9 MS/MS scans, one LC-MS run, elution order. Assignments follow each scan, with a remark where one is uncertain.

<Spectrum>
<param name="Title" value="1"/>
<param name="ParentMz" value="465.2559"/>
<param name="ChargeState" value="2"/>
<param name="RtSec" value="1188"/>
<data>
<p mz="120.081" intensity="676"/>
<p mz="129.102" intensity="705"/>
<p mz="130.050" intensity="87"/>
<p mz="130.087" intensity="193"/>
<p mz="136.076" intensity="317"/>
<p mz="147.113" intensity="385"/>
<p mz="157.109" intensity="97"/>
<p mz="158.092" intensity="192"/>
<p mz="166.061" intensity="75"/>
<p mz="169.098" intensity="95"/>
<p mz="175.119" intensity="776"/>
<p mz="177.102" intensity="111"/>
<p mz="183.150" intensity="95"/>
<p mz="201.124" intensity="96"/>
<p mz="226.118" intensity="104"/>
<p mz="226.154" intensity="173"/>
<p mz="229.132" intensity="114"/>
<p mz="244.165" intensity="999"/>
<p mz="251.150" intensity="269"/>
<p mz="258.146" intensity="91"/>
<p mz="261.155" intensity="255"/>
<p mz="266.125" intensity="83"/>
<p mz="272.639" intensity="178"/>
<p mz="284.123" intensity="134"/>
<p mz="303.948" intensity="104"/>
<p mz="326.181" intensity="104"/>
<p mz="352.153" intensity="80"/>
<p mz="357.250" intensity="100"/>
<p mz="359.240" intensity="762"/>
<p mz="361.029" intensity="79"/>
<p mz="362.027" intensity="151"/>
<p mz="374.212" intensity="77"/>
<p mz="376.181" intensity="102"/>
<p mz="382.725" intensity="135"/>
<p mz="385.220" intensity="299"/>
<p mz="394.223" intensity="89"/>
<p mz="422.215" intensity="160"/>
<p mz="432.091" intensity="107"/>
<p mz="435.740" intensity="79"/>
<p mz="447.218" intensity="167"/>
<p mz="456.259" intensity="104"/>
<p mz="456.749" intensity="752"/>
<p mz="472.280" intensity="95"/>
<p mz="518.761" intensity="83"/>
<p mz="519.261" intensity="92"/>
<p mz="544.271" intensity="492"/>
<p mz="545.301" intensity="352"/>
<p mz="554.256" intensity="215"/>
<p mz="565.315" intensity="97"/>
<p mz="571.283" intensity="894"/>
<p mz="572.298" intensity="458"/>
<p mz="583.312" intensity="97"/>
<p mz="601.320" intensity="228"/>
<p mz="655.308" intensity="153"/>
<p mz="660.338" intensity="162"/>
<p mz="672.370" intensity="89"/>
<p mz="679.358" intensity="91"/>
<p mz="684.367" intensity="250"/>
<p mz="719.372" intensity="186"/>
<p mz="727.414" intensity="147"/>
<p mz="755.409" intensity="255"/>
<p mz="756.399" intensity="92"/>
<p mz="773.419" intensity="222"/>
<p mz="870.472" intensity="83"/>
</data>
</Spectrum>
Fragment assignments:
mz,ion
129.102,y1-H2O
130.087,y1-NH3
147.113,y1
258.146,b2
456.259,prec-H2O++
456.749,prec-NH3++
672.370,y6
Candidates:
1. KEEKPNGK | 65%

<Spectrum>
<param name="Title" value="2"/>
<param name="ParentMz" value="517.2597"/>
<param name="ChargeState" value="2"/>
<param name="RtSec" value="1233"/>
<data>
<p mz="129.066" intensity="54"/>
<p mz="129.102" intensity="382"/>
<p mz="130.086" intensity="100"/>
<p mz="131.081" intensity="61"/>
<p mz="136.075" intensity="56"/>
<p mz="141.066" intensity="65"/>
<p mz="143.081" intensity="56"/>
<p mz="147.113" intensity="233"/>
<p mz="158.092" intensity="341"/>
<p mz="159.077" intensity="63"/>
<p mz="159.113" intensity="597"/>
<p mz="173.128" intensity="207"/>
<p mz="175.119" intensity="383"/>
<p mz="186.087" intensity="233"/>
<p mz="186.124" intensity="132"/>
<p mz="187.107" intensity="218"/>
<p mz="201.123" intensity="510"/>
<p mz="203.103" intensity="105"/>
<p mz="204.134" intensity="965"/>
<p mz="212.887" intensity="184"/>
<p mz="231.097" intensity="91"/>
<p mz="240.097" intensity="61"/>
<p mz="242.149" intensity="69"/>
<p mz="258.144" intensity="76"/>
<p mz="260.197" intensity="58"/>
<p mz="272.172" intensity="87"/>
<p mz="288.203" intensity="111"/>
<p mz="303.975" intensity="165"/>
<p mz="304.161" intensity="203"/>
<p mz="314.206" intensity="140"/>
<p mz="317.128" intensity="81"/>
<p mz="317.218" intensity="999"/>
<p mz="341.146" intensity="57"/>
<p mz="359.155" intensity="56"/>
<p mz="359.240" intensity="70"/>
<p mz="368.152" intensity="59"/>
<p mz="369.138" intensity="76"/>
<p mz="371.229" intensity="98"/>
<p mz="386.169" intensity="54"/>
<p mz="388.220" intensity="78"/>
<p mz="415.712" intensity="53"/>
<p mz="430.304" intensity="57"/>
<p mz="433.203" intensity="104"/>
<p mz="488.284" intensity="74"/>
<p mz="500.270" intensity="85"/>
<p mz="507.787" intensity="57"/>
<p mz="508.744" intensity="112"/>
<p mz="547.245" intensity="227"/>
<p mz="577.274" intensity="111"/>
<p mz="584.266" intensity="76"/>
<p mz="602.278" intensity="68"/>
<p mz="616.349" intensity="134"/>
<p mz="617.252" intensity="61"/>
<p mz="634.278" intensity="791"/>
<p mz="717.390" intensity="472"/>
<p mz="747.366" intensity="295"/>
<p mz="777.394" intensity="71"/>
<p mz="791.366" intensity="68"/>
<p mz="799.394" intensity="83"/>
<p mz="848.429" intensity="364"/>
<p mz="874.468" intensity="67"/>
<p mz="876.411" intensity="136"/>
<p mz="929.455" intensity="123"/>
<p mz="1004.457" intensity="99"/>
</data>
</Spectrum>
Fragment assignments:
mz,ion
158.092,a2
175.119,y1
186.087,b2
288.203,y2
317.128,b3
341.146,int(TQE-H2O)
359.155,int(TQE)
359.240,y3
415.712,y7-H2O++
488.284,y4
508.744,prec-NH3++
717.390,y6
848.429,y7
Candidates:
1. NAMTQEAIR | 99%
PTMs: none
Share of listed intensity explained: 21%
Source protein: Transcription elongation factor A protein 3 (TCEA3, O75764)
Position in protein: 285-293
Order taken from the database: N1-A2, T4-Q5

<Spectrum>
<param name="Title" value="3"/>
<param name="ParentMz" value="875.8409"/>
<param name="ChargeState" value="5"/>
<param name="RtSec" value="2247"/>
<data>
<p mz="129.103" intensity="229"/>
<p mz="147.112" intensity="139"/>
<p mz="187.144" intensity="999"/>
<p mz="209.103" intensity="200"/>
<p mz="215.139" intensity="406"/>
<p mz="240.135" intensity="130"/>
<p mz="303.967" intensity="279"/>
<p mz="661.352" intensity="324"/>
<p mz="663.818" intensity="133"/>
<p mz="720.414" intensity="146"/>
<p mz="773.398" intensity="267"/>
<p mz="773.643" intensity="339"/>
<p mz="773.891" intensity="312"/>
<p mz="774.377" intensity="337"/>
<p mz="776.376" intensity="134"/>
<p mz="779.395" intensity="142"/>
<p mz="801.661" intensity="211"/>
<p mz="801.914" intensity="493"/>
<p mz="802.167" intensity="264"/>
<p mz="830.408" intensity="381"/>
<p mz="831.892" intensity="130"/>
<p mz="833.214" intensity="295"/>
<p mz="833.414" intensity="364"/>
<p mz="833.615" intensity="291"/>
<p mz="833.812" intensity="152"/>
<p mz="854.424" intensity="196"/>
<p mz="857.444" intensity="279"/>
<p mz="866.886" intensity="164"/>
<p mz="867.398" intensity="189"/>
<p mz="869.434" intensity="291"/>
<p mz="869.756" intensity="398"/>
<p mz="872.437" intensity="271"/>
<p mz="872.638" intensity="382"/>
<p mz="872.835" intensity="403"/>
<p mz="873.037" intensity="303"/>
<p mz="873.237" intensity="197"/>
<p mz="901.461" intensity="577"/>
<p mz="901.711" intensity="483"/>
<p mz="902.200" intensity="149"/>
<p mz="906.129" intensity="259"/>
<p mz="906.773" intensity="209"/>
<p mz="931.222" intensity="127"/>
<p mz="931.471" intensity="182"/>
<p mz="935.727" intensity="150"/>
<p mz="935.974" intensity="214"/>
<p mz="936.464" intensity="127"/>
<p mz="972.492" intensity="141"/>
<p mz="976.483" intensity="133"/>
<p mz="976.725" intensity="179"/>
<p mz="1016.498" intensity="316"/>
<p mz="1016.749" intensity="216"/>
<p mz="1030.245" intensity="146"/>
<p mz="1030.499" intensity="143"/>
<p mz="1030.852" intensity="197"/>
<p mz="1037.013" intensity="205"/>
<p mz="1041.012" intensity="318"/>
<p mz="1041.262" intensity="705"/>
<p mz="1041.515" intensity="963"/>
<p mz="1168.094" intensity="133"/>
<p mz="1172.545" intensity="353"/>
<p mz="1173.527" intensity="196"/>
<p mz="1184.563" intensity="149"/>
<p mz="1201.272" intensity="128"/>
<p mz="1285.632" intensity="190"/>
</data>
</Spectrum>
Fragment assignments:
mz,ion
129.103,y1-H2O
147.112,y1
187.144,a2
215.139,b2
663.818,y11++
830.408,y14++
872.437,prec-NH3^5
872.638,prec-NH3^5 M+1
872.835,prec-NH3^5 M+2
873.037,prec-NH3^5 M+3
906.129,b23+++
1030.852,y26+++
1168.094,y20++
1172.545,b10
1201.272,y31+++
1285.632,b11
Candidates:
1. TIVC(cam)YHPSVDIPYEHTKPIPRPDPVHNNEETHDQVLK | 90%
PTMs: carbamidomethylation on C4
Share of listed intensity explained: 28%
Source protein: Large ribosomal subunit protein mL42 (MRPL42, Q9Y6G3)
Position in protein: 57-93
Order taken from the database: T1-I2, V3-H6, P7-D10, P12-K17, P18-D23, P24-H26, N27-L36

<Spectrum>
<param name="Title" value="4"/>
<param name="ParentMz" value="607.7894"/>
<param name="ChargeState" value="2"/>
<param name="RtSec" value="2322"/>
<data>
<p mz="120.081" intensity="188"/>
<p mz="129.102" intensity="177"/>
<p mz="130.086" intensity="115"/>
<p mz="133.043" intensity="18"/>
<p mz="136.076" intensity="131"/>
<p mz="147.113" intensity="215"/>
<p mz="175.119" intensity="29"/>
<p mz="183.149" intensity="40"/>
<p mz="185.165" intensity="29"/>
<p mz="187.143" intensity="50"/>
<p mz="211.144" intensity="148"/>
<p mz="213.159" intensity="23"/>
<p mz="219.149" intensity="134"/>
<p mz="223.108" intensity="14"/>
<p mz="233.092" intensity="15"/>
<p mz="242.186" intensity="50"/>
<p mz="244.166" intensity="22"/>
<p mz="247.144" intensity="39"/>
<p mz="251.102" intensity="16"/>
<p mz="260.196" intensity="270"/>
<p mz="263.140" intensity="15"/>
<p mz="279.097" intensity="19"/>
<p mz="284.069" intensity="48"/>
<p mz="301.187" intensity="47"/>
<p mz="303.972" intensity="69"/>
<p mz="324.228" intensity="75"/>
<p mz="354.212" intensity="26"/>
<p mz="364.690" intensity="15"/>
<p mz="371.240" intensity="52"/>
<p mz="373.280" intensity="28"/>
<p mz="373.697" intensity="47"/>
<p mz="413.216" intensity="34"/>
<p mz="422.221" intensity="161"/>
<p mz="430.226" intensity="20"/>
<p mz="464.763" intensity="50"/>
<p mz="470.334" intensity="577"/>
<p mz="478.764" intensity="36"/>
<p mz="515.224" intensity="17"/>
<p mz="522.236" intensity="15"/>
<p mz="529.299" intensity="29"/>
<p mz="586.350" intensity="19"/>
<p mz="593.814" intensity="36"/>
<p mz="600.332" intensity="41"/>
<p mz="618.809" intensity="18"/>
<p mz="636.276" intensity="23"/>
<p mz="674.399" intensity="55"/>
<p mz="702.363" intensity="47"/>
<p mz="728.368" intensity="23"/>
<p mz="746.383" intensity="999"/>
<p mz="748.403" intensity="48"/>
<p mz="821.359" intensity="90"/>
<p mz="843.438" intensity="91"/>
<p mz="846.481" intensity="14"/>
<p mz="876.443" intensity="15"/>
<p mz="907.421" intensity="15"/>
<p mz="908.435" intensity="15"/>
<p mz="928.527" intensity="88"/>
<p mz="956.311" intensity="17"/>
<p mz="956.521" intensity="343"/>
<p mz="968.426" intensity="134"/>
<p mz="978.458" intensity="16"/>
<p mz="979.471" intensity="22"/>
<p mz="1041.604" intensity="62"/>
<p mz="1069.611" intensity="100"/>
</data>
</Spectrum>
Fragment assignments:
mz,ion
120.081,imm(F)
175.119,y1
219.149,a2
247.144,b2
522.236,y4
636.276,y5
821.359,y7
968.426,y8
Candidates:
1. FVFGQNMSER | 90%
PTMs: none
Share of listed intensity explained: 12%
Source protein: Ran-binding protein 3 (RANBP3, Q9H6Z4)
Position in protein: 321-330
Order taken from the database: F1-V2, G4-Q5, M7-E9

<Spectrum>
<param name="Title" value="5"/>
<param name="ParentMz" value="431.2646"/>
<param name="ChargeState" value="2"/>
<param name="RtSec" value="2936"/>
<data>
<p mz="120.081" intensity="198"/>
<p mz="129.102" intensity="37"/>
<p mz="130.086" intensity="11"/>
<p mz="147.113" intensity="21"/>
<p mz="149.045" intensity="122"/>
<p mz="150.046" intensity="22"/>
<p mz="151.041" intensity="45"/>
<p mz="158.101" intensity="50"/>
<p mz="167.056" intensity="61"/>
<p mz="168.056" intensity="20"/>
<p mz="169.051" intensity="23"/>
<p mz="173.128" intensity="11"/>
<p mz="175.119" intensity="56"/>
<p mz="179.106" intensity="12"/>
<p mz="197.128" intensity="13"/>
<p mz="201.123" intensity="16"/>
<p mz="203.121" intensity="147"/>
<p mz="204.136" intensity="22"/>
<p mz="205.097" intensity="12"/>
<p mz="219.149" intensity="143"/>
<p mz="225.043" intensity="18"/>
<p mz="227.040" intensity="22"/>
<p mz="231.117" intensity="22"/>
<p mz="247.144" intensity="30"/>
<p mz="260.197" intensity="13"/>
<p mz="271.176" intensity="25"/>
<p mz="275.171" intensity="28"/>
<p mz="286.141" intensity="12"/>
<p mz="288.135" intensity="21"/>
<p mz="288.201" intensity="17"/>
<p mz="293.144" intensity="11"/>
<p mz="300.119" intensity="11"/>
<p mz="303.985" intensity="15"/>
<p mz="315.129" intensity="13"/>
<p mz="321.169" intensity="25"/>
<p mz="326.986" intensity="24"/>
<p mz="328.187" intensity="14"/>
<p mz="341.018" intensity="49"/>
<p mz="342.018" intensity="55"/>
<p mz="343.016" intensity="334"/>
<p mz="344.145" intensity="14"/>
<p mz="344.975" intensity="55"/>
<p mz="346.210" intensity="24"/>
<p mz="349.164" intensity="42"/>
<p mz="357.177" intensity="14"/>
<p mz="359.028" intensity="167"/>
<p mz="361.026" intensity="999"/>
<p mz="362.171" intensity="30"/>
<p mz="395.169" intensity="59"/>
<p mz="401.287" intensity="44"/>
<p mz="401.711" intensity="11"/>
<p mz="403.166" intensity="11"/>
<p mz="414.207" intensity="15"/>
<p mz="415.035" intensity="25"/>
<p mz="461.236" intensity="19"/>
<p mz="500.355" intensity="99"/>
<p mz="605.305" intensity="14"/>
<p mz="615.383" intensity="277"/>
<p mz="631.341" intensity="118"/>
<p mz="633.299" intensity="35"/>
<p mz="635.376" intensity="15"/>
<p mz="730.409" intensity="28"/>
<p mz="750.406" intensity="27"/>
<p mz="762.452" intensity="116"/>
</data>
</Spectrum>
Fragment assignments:
mz,ion
120.081,imm(F)
175.119,y1
219.149,a2
247.144,b2
271.176,y2-NH3
288.201,y2
328.187,int(DVI)
362.171,b3
401.287,y3
461.236,b4
500.355,y4
615.383,y5
762.452,y6
Candidates:
1. VFDVIIR | 99%
PTMs: none
Share of listed intensity explained: 26%
Source protein: Histidine--tRNA ligase, cytoplasmic (HARS1, P12081)
Position in protein: 76-82
Order taken from the database: none

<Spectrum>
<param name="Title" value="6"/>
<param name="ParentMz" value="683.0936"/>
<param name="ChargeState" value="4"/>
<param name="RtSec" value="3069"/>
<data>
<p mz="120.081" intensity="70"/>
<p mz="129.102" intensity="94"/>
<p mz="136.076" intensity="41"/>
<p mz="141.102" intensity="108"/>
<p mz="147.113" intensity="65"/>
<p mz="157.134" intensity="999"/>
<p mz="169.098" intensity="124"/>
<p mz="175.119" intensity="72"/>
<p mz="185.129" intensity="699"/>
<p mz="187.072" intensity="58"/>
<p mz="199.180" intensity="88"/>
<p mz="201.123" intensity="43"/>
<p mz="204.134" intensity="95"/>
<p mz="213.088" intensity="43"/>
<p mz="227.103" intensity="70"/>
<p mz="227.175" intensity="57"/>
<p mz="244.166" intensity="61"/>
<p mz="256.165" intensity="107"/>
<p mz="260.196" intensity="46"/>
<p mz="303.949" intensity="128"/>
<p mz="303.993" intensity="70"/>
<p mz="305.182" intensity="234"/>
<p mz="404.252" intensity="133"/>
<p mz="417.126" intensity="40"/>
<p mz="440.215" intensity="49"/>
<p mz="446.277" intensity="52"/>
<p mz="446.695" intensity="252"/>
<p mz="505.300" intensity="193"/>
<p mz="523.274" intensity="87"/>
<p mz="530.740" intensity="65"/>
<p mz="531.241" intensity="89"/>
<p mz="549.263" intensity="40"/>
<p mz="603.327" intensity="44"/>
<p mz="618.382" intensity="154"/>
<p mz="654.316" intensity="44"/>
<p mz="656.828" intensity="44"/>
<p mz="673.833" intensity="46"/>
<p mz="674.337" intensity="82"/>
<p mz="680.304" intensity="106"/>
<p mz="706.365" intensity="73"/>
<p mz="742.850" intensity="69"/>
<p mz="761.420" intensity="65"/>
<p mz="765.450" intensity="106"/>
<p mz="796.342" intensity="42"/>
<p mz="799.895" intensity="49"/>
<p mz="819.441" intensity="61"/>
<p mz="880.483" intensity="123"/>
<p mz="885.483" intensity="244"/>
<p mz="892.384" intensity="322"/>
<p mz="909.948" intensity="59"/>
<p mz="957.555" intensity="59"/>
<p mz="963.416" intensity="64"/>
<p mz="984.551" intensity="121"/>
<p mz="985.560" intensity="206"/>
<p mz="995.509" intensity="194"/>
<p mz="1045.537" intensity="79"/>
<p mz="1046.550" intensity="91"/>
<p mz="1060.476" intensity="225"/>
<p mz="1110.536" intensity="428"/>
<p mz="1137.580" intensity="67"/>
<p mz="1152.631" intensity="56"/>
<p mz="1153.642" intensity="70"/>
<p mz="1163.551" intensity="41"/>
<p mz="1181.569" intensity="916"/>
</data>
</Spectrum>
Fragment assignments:
mz,ion
120.081,imm(F)
129.102,y1-H2O
147.113,y1
227.103,b2-NH3
260.196,y2
523.274,y9++
656.828,b11++
706.365,y6
742.850,b13++
819.441,y7
1045.537,y9
Candidates:
1. KDTSNHFHVFVGDLSPEITTEDIK | 90%
PTMs: none
Share of listed intensity explained: 9%
Source protein: Nucleolysin TIAR (TIAL1, Q01085)
Position in protein: 91-114
Order taken from the database: K1-V11, G12-D13, L14-S15, P16-E17, T19-D22
Further peaks fit a co-eluting peptide: ALADDDFLTVTGK (2+), giving b2 185.129, y2 204.134, b3 256.165, y3 305.182, y4 404.252, y5 505.300, y6 618.382, y7 765.450, y9 995.509, y10 1110.536, y11 1181.569

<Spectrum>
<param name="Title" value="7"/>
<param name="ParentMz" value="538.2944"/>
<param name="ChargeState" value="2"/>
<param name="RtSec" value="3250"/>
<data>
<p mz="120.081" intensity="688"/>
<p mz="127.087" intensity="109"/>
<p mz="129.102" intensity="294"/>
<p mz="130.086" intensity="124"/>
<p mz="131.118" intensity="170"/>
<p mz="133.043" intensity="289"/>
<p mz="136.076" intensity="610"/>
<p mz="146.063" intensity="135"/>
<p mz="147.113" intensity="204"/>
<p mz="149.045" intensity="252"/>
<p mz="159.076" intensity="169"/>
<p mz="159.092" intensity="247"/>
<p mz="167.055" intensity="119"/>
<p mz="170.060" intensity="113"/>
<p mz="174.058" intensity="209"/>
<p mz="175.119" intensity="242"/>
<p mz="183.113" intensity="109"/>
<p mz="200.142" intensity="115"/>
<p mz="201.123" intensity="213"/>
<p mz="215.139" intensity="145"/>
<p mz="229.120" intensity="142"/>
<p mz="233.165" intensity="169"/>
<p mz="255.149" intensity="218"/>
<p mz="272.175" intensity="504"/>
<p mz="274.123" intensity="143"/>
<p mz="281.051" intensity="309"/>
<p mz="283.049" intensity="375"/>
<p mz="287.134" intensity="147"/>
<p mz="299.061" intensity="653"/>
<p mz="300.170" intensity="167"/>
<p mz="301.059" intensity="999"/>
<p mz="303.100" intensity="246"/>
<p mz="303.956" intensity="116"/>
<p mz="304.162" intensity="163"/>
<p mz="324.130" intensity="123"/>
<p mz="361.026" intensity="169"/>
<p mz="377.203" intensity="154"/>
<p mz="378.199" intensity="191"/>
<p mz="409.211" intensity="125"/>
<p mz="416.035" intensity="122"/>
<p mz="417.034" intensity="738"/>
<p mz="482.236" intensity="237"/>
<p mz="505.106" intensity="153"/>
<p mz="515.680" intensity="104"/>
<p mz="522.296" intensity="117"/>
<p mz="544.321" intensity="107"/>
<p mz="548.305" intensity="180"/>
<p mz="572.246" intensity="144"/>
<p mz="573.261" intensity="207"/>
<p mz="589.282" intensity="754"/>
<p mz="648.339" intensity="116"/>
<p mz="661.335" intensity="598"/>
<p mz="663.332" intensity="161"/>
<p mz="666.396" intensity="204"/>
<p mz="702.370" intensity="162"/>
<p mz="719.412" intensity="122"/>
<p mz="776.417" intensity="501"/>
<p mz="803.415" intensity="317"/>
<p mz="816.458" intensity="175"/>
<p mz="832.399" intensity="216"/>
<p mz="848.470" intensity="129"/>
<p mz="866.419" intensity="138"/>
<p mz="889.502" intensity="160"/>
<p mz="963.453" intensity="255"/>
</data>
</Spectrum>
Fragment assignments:
mz,ion
129.102,y1-H2O
130.086,y1-NH3
147.113,y1
159.092,imm(W)
272.175,a2
300.170,b2
378.199,y4
548.305,y6
663.332,y7
776.417,y8
889.502,y9
Candidates:
1. WLLDGISSGK | 99%
PTMs: none
Share of listed intensity explained: 17%
Source protein: Palmdelphin (PALMD, Q9NP74)
Position in protein: 50-59
Order taken from the database: G5-I6, S7-G9

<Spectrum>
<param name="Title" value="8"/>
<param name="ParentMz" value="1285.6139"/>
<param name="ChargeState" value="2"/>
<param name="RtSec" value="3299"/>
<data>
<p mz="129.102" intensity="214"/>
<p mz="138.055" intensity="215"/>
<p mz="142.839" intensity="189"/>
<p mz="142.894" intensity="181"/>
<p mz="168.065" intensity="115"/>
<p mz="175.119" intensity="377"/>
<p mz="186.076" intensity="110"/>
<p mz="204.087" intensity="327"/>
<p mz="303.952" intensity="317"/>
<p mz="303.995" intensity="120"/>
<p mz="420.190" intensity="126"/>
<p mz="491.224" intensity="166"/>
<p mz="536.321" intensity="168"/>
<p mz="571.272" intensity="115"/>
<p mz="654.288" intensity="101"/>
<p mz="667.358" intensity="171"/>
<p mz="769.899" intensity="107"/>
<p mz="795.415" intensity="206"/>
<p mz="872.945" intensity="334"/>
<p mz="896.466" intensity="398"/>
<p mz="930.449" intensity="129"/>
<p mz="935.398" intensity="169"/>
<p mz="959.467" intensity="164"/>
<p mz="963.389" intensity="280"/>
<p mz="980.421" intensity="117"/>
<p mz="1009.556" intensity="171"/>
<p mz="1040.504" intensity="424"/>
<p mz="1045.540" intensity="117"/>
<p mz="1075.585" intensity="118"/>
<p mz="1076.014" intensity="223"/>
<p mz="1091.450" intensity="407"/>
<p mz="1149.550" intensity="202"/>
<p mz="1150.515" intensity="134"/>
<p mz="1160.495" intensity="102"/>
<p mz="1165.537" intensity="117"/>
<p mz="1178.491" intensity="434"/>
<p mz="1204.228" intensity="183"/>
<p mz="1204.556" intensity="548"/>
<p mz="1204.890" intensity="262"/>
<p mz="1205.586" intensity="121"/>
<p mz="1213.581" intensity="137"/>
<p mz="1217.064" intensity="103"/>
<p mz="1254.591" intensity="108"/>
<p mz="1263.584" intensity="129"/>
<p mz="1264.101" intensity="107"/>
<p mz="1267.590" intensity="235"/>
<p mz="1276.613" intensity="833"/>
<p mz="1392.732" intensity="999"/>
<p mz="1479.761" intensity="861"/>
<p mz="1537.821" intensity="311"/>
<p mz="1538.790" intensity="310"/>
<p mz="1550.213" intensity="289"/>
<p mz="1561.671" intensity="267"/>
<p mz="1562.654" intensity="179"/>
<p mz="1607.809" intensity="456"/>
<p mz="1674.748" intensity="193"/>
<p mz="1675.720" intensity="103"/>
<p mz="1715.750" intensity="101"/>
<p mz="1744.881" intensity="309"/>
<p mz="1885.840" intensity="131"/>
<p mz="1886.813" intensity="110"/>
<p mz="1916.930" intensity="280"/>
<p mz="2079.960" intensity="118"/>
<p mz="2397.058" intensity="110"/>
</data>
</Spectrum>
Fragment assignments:
mz,ion
175.119,y1
420.190,b4
491.224,b5
536.321,y4
654.288,b6
667.358,y5
795.415,y6
872.945,y15++
896.466,y7
930.449,y16++
935.398,a9
963.389,b9
1009.556,y8
1040.504,y18++
1076.014,y19++
1091.450,b10
1149.550,y20++
1178.491,b11
1213.581,y21++
1276.613,prec-H2O++
1392.732,y12
1479.761,y13
1561.671,b15
1607.809,y14
1674.748,b16
1744.881,y15
1885.840,b18-H2O
1886.813,b18-NH3
1916.930,y17
2079.960,y18
Candidates:
1. GSQFAYGDHQSPNTAITQMTFLR | 99%
PTMs: none
Share of listed intensity explained: 60%
Source protein: Collagen alpha-2(V) chain (COL5A2, P05997)
Position in protein: 1369-1391
Order taken from the database: G1-S2, P12-A15, T20-L22

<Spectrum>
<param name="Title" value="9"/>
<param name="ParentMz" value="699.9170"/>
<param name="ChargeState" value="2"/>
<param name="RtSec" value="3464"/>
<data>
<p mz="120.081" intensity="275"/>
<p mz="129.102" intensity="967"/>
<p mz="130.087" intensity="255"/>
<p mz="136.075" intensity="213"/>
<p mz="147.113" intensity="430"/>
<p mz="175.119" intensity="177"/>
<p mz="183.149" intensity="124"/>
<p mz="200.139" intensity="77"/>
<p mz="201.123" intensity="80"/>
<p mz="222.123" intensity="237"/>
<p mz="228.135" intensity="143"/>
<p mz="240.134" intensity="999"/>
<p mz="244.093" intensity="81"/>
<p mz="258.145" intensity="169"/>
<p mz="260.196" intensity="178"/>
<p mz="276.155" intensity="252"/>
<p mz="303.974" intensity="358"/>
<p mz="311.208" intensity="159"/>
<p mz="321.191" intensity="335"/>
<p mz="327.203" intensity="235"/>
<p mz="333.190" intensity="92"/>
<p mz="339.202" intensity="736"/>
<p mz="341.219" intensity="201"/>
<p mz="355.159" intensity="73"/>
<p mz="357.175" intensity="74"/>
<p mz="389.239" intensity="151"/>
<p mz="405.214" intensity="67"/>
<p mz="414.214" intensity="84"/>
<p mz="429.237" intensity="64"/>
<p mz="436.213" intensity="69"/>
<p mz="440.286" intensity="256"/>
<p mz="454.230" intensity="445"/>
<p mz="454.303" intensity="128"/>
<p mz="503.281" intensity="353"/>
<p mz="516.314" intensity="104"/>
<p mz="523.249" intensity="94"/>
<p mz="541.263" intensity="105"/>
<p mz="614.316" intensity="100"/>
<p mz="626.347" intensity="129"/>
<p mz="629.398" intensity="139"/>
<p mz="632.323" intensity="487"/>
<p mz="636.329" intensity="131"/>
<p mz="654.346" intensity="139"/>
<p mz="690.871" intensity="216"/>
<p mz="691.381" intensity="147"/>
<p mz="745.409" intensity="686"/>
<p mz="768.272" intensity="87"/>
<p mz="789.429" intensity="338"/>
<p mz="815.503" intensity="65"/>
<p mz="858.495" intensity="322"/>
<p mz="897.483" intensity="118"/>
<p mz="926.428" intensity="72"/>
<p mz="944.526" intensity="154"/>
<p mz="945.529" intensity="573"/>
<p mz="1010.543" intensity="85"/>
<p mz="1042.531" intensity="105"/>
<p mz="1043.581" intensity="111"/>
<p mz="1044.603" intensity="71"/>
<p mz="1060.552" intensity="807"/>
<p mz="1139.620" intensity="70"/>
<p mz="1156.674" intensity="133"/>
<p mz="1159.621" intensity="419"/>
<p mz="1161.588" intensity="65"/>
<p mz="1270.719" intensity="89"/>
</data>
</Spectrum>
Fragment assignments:
mz,ion
129.102,y1-H2O
130.087,y1-NH3
147.113,y1
260.196,y2
339.202,b3-NH3
389.239,y3
815.503,y7
944.526,y8
1043.581,y9
1139.620,b10
1156.674,y10
1270.719,y11
Candidates:
1. KNLVELAELELK | 99%
PTMs: none
Share of listed intensity explained: 23%
Source protein: Sorting nexin-6 (SNX6, Q9UNH7)
Position in protein: 375-386
Order taken from the database: L6-L9

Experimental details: The sample comes from Homo sapiens. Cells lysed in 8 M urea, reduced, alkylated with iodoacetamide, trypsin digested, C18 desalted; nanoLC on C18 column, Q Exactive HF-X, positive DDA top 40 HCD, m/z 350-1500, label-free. Experimental condition: strain: RD cell line; EV-A71 strain H; material: cells; medium: DMEM with 2% FBS; treatment: EV-A71 infection + vehicle (PBS); dose: MOI 0.01; time: 24 h. The digestion used trypsin. Spectra were acquired by HCD fragmentation.